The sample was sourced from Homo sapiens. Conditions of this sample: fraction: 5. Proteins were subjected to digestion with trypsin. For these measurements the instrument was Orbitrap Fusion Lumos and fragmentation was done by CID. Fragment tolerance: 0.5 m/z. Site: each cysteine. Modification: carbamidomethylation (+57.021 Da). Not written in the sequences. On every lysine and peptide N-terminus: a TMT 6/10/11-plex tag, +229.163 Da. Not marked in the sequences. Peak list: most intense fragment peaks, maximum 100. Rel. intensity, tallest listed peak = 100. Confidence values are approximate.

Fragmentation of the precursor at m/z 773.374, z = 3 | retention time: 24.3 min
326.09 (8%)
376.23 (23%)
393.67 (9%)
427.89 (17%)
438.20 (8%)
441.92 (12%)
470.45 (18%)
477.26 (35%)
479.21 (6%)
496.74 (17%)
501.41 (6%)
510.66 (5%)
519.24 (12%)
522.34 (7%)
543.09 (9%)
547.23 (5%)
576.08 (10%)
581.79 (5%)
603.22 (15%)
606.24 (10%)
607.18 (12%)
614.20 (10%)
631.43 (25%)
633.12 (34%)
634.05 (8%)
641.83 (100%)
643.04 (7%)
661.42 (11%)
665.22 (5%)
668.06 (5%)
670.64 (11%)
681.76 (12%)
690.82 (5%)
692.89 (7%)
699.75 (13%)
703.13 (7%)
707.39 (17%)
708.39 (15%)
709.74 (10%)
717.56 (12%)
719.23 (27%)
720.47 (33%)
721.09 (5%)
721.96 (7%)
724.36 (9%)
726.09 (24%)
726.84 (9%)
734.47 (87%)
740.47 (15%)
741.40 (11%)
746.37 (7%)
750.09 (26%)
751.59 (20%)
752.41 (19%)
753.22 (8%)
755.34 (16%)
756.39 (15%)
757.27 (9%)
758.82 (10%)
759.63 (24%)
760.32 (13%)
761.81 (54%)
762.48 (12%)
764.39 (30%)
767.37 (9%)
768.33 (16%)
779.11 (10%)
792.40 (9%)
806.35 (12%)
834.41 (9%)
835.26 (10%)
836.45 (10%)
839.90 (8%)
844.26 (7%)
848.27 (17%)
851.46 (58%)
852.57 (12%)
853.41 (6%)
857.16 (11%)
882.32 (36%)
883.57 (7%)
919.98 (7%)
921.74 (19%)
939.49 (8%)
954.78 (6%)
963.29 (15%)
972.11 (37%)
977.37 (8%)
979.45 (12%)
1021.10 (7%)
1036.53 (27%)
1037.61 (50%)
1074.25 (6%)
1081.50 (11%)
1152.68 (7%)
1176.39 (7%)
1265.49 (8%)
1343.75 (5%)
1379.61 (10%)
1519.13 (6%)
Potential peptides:
1) ANSEHNGPMDGQSGTETK | firm, 99%
Elemental formula: C88[13C]8H154N26[15N]2O36S
Monoisotopic mass: 2317.1010 Da
Bonds covered: 11 of 17
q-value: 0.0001
Source protein: Heat shock 70 kDa protein 4L (HSPA4L, O95757)
Residues: 802-819
Species: Homo sapiens
Neutral mass: 2317.100 Da
Peak assignments: 641.83 y10++ or b10++, 734.47 b12++, 851.46 y6+, 972.11 b17++, 882.32 b6+, 477.26 y2+, 764.39 y5+, 1036.53 y8+ or b8+, 631.43 b4+, 376.23 y1+, 470.45 b7++, 707.39 y4+, 768.33 b5+, 852.57 y6+ 13C, 806.35 b14++, 441.92 b6++, 979.45 y7+, 661.42 b11-H2O++, 857.16 b15++, 1379.61 y11+, 606.24 y3+ or y15+++, 834.41 y6-NH3+, 939.49 b7+, 844.26 y14++, 746.37 y5-H2O+, 690.82 y11++